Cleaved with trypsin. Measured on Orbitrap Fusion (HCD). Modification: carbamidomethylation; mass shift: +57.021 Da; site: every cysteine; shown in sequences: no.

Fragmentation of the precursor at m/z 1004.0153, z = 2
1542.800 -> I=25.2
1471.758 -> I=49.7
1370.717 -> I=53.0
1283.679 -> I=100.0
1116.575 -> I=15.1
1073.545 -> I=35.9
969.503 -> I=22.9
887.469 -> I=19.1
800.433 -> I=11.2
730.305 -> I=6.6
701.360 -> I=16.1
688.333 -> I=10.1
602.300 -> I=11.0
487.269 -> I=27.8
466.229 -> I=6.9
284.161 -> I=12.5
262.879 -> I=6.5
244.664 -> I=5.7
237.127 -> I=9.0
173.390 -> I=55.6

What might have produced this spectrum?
{"LSTYATSPIWSVVDGPWK": "99%"}

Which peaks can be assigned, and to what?
284.16 (b3-H2O) | 487.27 (y4) | 602.30 (y5) | 701.36 (y6) | 800.43 (y7) | 887.47 (y8) | 1073.55 (y9) | 1283.68 (y11) | 1370.72 (y12) | 1471.76 (y13) | 1542.80 (y14)

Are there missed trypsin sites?
No missed sites.